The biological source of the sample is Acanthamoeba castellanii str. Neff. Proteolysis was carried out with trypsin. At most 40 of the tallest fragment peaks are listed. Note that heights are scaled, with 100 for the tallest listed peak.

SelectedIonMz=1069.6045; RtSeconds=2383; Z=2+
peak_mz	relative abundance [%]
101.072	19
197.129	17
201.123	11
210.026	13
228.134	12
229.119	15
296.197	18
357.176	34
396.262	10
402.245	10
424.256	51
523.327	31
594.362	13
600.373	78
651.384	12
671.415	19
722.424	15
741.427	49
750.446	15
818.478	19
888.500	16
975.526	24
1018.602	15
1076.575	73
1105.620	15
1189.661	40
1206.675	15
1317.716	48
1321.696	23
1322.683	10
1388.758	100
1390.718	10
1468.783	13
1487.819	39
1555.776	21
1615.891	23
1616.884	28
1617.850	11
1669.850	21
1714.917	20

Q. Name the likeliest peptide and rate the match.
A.
1) AGVPVVQVAQLTSFPEILGGR, confident

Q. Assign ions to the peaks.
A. 101.07 a2; 197.13 internal VP; 228.13 b3; 296.20 internal VPV; 396.26 a5; 402.25 y4; 424.26 b5; 523.33 b6; 594.36 internal PVVQVA; 651.38 b7; 741.43 y7; 750.45 b8; 888.50 y8; 975.53 y9; 1076.58 y10; 1189.66 y11; 1317.72 y12; 1388.76 y13; 1487.82 y14; 1615.89 y15; 1616.88 y15 13C

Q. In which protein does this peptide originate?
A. Phosphoribosylaminoimidazolecarboxamide formyltransferase/IMP (ACA1_046470, L8H9J9), residues 42 to 62.